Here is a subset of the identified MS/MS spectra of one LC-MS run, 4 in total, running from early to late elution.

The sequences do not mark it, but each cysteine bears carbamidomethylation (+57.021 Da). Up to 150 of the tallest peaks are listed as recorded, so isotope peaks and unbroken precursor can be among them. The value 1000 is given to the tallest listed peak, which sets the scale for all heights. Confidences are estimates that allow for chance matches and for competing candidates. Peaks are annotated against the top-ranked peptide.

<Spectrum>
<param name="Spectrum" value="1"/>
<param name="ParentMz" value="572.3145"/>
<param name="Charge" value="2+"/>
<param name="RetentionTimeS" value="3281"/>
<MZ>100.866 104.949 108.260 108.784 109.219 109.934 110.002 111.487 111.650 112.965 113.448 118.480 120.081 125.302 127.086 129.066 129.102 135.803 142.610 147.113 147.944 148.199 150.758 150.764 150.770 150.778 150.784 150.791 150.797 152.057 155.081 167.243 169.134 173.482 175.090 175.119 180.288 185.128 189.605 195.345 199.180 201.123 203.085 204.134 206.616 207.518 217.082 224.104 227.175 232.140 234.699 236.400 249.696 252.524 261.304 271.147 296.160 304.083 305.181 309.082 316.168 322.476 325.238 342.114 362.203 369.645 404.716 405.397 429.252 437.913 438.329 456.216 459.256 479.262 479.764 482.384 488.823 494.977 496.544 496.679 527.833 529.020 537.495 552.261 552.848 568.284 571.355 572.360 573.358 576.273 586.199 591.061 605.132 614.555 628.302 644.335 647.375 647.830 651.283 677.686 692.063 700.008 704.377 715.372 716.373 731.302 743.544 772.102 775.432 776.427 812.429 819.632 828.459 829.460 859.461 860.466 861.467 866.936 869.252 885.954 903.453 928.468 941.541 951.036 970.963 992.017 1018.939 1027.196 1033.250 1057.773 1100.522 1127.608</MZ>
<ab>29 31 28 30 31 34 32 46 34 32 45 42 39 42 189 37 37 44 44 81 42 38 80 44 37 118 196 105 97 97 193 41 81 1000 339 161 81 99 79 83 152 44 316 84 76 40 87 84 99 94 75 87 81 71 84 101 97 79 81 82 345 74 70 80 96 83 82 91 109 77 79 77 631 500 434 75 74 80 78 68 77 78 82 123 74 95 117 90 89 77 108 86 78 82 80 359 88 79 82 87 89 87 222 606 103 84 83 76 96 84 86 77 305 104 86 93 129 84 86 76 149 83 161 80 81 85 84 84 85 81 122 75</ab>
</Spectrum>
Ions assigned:
129.102,y1-H2O
147.113,y1
175.090,a2
203.085,b2
204.134,y2
305.181,y3
316.168,b3
362.203,y4
429.252,b4
459.256,y5
644.335,y7
715.372,y8
716.373,y8 13C
828.459,y9
829.460,y9 13C
941.541,y10
Interpretation: AMLLAGQPGTGK 0.99
Calculated mass: 1142.6118 Da
Organism: Chlamydomonas reinhardtii

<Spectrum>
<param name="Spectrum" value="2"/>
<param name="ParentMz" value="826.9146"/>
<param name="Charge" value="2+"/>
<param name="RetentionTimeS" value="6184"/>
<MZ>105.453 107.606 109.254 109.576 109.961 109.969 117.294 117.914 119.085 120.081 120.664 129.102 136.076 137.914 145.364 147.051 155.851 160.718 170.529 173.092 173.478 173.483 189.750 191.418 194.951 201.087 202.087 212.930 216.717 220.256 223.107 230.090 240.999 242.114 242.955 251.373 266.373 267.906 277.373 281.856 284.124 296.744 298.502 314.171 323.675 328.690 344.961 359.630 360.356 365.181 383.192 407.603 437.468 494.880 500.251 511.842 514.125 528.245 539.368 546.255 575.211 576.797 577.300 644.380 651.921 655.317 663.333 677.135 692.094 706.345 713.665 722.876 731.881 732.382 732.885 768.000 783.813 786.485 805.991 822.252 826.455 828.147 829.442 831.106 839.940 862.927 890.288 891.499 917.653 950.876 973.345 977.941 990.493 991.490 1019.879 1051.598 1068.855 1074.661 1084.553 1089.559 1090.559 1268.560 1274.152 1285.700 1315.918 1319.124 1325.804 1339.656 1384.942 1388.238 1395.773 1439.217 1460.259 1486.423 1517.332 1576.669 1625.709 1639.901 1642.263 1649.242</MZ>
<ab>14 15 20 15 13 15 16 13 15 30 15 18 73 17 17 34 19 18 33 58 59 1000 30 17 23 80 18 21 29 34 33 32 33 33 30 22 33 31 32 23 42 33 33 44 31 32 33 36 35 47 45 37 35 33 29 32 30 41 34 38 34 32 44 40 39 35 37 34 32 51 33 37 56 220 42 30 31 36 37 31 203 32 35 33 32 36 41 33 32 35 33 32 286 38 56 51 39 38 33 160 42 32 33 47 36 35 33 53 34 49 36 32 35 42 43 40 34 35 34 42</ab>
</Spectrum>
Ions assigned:
129.102,y1-H2O
136.076,immonium Y
173.092,a2
201.087,b2
314.171,b3
383.192,b4-H2O
546.255,b5-H2O
577.300,y5
663.333,b6
706.345,y6
990.493,y9
991.490,y9 13C
1089.559,y10
1090.559,y10 13C
1339.656,y12
Interpretation: EALSYVGNIEEAMVK 0.90
Calculated mass: 1651.8127 Da
Organism: Chlamydomonas reinhardtii

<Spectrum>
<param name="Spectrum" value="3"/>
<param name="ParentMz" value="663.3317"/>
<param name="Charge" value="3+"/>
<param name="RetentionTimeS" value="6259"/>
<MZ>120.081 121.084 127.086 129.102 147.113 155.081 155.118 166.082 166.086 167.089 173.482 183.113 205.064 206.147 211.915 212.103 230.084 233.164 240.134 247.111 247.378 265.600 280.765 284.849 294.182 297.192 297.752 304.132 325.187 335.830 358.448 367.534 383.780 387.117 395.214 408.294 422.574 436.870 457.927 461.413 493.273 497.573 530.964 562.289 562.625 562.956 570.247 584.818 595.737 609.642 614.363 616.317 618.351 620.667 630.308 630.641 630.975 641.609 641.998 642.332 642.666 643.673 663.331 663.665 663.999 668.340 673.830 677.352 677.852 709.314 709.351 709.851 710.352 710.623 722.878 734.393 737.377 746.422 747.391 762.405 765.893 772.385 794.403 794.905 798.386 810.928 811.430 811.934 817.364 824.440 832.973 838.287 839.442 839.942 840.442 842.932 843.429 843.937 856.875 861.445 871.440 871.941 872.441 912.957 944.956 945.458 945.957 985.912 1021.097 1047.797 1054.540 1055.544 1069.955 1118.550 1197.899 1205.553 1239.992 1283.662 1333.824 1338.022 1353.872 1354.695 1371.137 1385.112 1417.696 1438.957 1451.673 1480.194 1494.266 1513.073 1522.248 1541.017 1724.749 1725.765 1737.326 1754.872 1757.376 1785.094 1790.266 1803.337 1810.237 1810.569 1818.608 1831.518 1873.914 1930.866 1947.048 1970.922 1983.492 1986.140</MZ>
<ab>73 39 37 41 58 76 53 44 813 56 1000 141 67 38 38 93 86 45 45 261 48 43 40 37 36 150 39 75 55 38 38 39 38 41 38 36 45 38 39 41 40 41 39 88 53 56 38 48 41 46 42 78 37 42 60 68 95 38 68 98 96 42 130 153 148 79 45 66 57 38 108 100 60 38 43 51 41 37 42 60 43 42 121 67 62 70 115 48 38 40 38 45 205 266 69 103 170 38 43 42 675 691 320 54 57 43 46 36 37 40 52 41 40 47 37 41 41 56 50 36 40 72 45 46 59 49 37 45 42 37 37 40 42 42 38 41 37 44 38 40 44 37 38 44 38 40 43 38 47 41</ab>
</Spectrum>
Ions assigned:
120.081,immonium F
129.102,y1-H2O
147.113,y1
183.113,b2-CH4SO
212.103,int(GPG)
240.134,b3-CH4SO
247.111,b2
294.182,y2
304.132,b3
325.187,int(GPGI)
562.289,y14 3+
562.625,y14 3+ 13C
562.956,y14 3+ 13C2
616.317,y9 2+
630.308,y16 3+
630.641,y16 3+ 13C
630.975,y16 3+ 13C2
641.998,precursor-CH4SO 3+
642.332,b7
663.331,precursor 3+
663.665,precursor 3+ 13C
663.999,precursor 3+ 13C2
668.340,y5
673.830,y10 2+
709.351,b13 2+
709.851,b13 2+ 13C
710.352,b13 2+ 13C2
762.405,y13-CH4SO 2+
765.893,y12 2+
794.403,y13 2+
794.905,y13 2+ 13C
810.928,y14-CH4SO 2+
811.430,y14-CH4SO 2+ 13C
811.934,y14-CH4SO 2+ 13C2
824.440,y6
839.442,y15-CH4SO 2+
839.942,y15-CH4SO 2+ 13C
840.442,y15-CH4SO 2+ 13C2
842.932,y14 2+
843.429,y14 2+ 13C
843.937,y14 2+ 13C2
871.440,y15 2+
871.941,y15 2+ 13C
872.441,y15 2+ 13C2
912.957,y16-CH4SO 2+
944.956,y16 2+
945.458,y16 2+ 13C
945.957,y16 2+ 13C2
1054.540,y8-CH4SO
1055.544,y8-CH4SO 13C
1118.550,y8
1417.696,b13
Interpretation: VM(+15.99)GPGIADLFM(+15.99)RPYNFK 0.99
Calculated mass: 1986.9696 Da

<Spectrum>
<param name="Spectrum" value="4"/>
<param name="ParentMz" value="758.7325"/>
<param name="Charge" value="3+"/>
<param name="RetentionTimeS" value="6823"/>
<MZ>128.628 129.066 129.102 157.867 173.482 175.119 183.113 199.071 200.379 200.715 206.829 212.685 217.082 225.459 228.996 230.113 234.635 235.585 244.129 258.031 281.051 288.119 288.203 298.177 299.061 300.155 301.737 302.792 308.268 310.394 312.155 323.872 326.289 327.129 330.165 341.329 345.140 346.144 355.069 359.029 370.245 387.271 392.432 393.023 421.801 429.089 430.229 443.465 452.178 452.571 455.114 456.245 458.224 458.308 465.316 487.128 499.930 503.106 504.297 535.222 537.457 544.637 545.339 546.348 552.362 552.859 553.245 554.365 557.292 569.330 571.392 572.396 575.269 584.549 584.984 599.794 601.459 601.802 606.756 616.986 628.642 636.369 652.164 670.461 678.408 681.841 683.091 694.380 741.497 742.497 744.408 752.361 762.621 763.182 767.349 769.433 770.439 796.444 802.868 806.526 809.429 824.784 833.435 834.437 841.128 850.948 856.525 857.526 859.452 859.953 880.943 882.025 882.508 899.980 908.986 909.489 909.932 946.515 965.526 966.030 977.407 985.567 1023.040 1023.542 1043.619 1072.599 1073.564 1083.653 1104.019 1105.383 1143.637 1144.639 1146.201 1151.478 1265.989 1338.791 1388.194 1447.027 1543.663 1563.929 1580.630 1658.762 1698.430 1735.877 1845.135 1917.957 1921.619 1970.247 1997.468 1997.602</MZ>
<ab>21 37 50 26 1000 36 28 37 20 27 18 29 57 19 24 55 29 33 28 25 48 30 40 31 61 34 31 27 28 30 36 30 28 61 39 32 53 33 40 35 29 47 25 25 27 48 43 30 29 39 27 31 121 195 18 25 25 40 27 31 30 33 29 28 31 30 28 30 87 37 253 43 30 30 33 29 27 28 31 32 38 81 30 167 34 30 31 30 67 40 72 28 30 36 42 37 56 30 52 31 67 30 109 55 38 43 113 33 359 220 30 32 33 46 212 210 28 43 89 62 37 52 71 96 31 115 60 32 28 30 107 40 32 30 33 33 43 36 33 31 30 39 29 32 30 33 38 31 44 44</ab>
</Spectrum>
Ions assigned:
129.066,b2
175.119,y1
199.071,int(TD-H2O)
217.082,int(TD)
230.113,b3
244.129,int(DK)
288.119,int(ATD)
288.203,y2
312.155,int(TDL-H2O)
327.129,b4-H2O
330.165,int(TDL)
345.140,b4
370.245,y3-NH3
387.271,y3
430.229,a5
458.224,b5
458.308,y4
554.365,y5-NH3
557.292,b6
571.392,y5
572.396,y5 13C
601.802,b12 2+
636.369,y12 2+
670.461,y6
741.497,y7
742.497,y7 13C
744.408,y14 2+
767.349,b15 2+
802.868,b16 2+
856.525,y8
857.526,y8 13C
859.452,y16 2+
859.953,y16 2+ 13C
899.980,y17-H2O 2+
908.986,y17 2+
909.489,y17 2+ 13C
965.526,y18 2+
966.030,y18 2+ 13C
985.567,y9
1023.040,y19 2+
1023.542,y19 2+ 13C
1072.599,y10
1073.564,y20 2+
1143.637,y11
1144.639,y11 13C
Interpretation: GATDLVTETDKASEDAVLAVLR 0.99
Calculated mass: 2273.1751 Da

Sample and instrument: Sample from Chlamydomonas reinhardtii. Sample details: material: soluble secretome of mating gametes; extract: SDS-PAGE gel slice, tryptic digest. Enzyme: trypsin. Mass spectrometer: Orbitrap Fusion. Fragmentation method: HCD.